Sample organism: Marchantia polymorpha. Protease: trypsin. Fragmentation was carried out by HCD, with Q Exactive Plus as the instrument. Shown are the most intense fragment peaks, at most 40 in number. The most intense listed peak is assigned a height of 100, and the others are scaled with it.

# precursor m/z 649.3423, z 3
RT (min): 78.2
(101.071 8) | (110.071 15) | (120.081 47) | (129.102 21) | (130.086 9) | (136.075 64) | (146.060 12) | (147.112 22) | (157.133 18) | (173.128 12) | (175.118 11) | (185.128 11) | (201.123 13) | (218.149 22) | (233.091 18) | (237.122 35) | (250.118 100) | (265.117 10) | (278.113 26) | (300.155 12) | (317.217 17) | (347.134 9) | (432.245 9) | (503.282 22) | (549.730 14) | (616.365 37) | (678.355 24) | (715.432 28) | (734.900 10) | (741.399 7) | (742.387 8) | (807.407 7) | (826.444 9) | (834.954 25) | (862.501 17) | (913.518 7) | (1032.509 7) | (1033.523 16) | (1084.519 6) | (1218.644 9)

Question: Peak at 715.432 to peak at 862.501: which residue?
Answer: A residue mass of 147.068, that of phenylalanine (F), matches the observed gap of 147.069.

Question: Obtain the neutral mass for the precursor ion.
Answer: The calculation (m/z − 1.00728) × 3 returns 1945.005 Da.

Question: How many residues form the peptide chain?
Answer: It contains 17 residues.

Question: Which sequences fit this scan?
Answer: NYSIIHNNQFVIADVAK
Conf.: 99%

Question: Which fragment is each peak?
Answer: 250.118 is a2; 136.075 is imm(Y); 120.081 is imm(F); 616.365 is y6; 715.432 is y7; 278.113 is b2; 834.954 is y15++; 678.355 is y12++; 218.149 is y2; 147.112 is y1; 503.282 is y5; 129.102 is y1-H2O; 157.133 is IA-CO internal; 317.217 is y3; 862.501 is y8; 110.071 is imm(H); 201.123 is y2-NH3; 300.155 is IAD internal; 185.128 is IA internal; 734.900 is y13++; 826.444 is y15-NH3++; 1218.644 is y11; 130.086 is y1-NH3; 347.134 is b3-H2O; 432.245 is y4; 101.071 is imm(Q); 1084.519 is b9